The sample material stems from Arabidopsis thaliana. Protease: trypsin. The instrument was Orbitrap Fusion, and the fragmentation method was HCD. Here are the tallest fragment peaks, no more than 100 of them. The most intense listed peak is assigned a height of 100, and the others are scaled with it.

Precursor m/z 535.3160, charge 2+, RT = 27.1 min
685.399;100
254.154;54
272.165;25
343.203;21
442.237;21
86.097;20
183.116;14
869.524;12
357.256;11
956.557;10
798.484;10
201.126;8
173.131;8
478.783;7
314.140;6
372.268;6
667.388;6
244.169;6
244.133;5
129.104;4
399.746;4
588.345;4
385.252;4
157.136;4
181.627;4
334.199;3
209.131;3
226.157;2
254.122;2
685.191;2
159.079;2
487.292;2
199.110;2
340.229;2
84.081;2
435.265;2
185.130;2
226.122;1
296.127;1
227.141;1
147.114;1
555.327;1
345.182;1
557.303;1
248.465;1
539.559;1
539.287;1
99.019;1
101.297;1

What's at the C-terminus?
Lysine (K).

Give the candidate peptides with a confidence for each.
LSALPTDKPK, probability 0.99

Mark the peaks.
84.081 = imm K-NH3, 86.097 = imm L/I, 129.104 = y1-H2O, 147.114 = y1, 157.136 = internal AL-CO, 159.079 = internal SA, 173.131 = a2, 183.116 = b2-H2O, 185.130 = internal AL, 199.110 = internal PT, 201.126 = b2, 226.157 = y2-H2O, 227.141 = y2-NH3, 244.133 = internal DK, 244.169 = y2, 254.154 = b3-H2O, 272.165 = b3, 296.127 = internal PTD-H2O, 314.140 = internal PTD, 334.199 = y6-H2O(2+), 343.203 = y6(2+), 345.182 = internal TDK, 357.256 = a4, 372.268 = y3, 385.252 = b4, 399.746 = y7(2+), 435.265 = y8(2+), 442.237 = internal PTDK, 478.783 = y9(2+), 487.292 = y4, 539.287 = internal PTDKP, 588.345 = y5, 667.388 = y6-H2O, 685.399 = y6, 798.484 = y7, 869.524 = y8, 956.557 = y9

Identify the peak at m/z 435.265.
It is y8(2+) at m/z 435.265: the last 8 residues (ALPTDKPK), charge 2+.

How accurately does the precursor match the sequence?
Error -0.4 ppm vs. calculated m/z 535.3162.

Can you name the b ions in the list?
b2, b3 and b4.